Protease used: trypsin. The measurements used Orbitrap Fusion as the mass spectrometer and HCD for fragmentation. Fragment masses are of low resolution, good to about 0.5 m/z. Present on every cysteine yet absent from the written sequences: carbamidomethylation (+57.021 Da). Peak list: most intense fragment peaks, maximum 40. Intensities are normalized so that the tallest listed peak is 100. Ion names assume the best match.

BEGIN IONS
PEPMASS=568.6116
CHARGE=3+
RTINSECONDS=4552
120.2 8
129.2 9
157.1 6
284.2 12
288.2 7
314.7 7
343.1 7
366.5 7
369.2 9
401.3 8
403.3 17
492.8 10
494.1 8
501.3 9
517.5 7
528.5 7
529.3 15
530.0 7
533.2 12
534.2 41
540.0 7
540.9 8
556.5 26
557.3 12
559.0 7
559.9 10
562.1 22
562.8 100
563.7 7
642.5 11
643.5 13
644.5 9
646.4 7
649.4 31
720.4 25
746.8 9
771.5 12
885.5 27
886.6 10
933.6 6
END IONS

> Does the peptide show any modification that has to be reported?
No, there is none to report.

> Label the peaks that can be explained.
y3 (403.3); y4 (534.2); y5 (649.4); y6 (720.4); y8 (933.6); b4 (529.3); b5 (642.5); b6 (771.5); b7 (885.5); b8^2 (492.8); b9^2 (528.5); y1-H2O (157.1); y7-H2O^2 (401.3); a1 (129.2); a4 (501.3); p-H2O^3 (562.8); b7 isotope (886.6)

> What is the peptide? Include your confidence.
RGWEIENVADMLDR
P(correct): 99%

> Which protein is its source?
Glycosyltransferase family 4 protein (KEC54_25900, A0AAX3WGJ3), residues 302 to 315; number of other genes with the same peptide: 2.

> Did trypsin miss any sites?
1, namely after R1.